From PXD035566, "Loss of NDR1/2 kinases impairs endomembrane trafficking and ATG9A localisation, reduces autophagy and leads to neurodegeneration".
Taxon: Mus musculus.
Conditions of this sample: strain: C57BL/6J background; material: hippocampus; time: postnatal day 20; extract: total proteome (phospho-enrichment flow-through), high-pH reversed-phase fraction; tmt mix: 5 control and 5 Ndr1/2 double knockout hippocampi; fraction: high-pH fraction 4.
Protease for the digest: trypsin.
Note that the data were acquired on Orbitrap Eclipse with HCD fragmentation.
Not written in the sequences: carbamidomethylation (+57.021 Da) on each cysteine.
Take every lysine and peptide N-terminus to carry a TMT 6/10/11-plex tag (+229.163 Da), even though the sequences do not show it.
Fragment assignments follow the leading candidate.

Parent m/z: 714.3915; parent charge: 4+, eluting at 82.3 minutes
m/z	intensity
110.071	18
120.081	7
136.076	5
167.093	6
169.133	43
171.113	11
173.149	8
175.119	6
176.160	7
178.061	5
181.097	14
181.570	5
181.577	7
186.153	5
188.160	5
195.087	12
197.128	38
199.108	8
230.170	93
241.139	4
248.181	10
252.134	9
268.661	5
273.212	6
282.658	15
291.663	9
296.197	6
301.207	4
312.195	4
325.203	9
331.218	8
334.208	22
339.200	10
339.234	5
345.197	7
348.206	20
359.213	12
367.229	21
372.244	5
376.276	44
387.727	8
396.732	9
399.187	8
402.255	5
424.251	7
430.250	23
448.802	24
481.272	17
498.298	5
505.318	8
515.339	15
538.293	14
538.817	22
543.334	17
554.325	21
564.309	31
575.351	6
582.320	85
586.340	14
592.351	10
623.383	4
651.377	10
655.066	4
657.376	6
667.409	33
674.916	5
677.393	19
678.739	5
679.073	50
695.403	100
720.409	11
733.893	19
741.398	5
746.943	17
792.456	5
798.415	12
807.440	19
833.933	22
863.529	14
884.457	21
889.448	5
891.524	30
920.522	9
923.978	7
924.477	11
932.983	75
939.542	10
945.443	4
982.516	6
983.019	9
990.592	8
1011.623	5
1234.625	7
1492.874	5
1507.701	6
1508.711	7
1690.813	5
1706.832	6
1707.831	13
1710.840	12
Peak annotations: 376.276 [y1] | 505.318 [y2] | 592.351 [y3] | 720.409 [y5] | 807.440 [y6] | 920.522 [y7] | 538.817 [y8²⁺] | 733.893 [y11²⁺] | 798.415 [y12²⁺] | 833.933 [y13²⁺] | 884.457 [y14²⁺] | 932.983 [y15²⁺] | 982.516 [y16²⁺] | 367.229 [b1] | 424.251 [b2] | 481.272 [b3] | 241.139 [b3²⁺] | 582.320 [b4] | 291.663 [b4²⁺] | 695.403 [b5] | 348.206 [b5²⁺] | 792.456 [b6] | 396.732 [b6²⁺] | 891.524 [b7] | 990.592 [b8] | 923.978 [y15-H2O²⁺] | 924.477 [y15-NH3²⁺] | 564.309 [b4-H2O] | 282.658 [b4-H2O²⁺] | 677.393 [b5-H2O] | 339.200 [b5-H2O²⁺] | 387.727 [b6-H2O²⁺] | 339.234 [a1] | 554.325 [a4] | 667.409 [a5] | 863.529 [a7] | 169.133 [PV-CO internal] | 171.113 [PT-CO internal] | 181.097 [PT-H2O internal] | 197.128 [PV internal] | 199.108 [PT internal] | 296.197 [PVV internal] | 399.187 [PTAE internal] | 110.071 [imm(H)] | 120.081 [imm(F)] | 230.170 [whole tag] | 983.019 [y16²⁺ M+1]
Peptide call: HGGTIPVVPTAEFQDRISGASEK 0.99
PTMs: only the fixed ones
Elemental formula: C120[13C]8H206N32[15N]2O39
Theoretical neutral mass: 2853.5391 Da
Mass error: -0.8 ppm
Intensity explained: 68%
Bonds covered: 19 of 22
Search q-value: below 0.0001
Source protein: Glutamate dehydrogenase 1, mitochondrial (Glud1, P26443)
Species: Mus musculus
Order taken from the database: F13-D15, G19-A20